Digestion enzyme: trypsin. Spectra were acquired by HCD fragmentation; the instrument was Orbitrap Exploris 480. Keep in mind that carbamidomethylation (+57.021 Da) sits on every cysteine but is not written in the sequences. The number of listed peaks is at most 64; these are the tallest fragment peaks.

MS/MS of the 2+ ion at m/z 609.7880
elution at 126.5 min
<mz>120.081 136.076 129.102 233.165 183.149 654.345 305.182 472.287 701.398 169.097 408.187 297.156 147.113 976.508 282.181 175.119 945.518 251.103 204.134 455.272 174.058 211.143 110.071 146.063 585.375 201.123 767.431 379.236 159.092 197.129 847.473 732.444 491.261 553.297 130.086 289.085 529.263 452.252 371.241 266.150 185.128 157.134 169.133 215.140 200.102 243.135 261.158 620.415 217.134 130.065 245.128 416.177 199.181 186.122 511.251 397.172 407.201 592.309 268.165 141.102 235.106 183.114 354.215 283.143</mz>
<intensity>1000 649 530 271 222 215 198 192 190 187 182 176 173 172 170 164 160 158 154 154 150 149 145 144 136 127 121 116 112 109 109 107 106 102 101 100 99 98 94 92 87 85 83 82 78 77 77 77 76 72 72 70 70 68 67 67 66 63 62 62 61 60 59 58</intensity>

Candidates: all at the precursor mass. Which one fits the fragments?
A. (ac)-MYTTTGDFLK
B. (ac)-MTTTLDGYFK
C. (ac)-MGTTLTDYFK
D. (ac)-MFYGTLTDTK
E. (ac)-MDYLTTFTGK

(E)
Per candidate, the matched b and y ions number 2 for A, 2 for B, 2 for C, 2 for D and 9 for E.

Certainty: very strong, 99%
Interpreted peaks:
y1 +K	147.11
y2 +G	204.13
y3 +T	305.18
y4 +F	452.25
y5 +T	553.30
y6 +T	654.35
y7 +L	767.43
b1 +(ac)-M	174.06
b2 +D	289.09
y1-H2O	129.10
y1-NH3	130.09
y2-H2O	186.12
a1	146.06
imm F	120.08
imm Y	136.08